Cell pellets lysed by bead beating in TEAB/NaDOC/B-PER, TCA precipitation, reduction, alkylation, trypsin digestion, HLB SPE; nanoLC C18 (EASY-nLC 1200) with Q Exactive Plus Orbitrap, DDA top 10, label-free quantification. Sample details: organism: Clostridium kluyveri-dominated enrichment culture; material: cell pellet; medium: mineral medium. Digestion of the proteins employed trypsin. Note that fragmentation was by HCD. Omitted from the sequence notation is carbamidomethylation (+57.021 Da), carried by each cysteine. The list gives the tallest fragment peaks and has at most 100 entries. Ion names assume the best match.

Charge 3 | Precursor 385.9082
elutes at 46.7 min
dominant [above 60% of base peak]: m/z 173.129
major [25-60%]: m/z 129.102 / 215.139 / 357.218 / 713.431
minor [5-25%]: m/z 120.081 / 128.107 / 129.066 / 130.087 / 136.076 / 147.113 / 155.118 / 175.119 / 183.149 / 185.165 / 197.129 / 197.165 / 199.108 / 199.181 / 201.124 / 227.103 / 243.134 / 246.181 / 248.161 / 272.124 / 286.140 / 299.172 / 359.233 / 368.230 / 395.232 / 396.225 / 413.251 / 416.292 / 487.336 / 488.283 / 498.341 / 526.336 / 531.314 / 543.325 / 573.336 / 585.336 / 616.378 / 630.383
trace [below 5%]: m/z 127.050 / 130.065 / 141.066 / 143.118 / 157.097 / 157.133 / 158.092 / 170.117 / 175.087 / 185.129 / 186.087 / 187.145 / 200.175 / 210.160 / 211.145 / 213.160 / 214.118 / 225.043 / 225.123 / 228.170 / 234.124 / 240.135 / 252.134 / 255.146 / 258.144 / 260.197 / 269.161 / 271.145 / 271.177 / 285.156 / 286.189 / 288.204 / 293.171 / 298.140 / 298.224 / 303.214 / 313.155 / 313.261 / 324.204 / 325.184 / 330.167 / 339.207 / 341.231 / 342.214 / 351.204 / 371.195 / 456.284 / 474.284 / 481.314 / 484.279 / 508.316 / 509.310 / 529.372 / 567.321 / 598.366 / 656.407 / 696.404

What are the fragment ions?
147.113 -> y1 +K; 246.181 -> y2 +V; 531.314 -> y5 +GDI; 630.383 -> y6 +V; 228.170 -> b2 +KV; 342.214 -> b3 +N; 413.251 -> b4 +A; 526.336 -> b5 +L; 129.102 -> y1-18; 130.087 -> y1-17; 456.284 -> y4-18; 210.160 -> b2-18; 211.145 -> b2-17; 324.204 -> b3-18; 325.184 -> b3-17; 396.225 -> b4-17; 509.310 -> b5-17; 200.175 -> a2; 498.341 -> a5; 272.124 -> int VGD; 285.156 -> int VNA; 286.140 -> int GDI; 299.172 -> int NAL

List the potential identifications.
1. KVNALVGDIVK [99%]

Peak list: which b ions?
b2, b3, b4 and b5.

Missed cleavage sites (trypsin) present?
The peptide has 1, after K1.